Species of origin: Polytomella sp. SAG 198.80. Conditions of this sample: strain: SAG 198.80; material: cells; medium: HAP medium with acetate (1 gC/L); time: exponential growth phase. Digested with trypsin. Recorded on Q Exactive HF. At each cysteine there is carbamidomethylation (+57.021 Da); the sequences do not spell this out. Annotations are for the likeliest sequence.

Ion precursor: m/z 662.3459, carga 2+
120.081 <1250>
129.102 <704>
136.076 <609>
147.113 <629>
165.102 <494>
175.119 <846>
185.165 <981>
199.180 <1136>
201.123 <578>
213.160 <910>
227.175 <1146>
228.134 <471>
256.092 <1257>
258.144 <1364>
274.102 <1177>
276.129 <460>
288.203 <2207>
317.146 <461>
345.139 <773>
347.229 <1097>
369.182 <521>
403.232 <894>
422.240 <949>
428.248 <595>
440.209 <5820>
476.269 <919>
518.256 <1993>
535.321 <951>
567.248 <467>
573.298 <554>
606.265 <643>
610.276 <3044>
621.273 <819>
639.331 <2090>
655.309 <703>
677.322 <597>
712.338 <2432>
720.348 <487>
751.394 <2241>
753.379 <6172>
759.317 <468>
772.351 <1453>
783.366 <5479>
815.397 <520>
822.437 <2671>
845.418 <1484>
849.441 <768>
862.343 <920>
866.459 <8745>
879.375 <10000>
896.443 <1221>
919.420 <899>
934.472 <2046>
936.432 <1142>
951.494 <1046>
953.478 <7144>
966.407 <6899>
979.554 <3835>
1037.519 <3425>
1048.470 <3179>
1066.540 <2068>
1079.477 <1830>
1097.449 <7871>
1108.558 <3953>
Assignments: 147.113 y1+, 347.229 y3+, 476.269 y4+, 639.331 y5+, 753.379 y6+, 866.459 y7+, 979.554 y8+, 274.102 b3+, 345.139 b4+, 129.102 y1-H2O+, 849.441 y7-NH3+, 256.092 b3-H2O+, 440.209 b5-H2O+, 317.146 a4+, 136.076 imm Y
Leading candidate: GTDALLNYETVK
ID confidence: almost certain
Lower-ranked matches: none close
Mods: none | Chemical formula: C58H94N14O21 | Mass error: +4.1 ppm | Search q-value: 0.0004 | Observed mass: 1322.677 Da
Likely co-fragmented peptide: LLMSPGDQCFR (2+), giving 175.119 y1+, 227.175 b2+, 610.276 y4+, 879.375 y7+, 966.407 y8+, 1097.449 y9+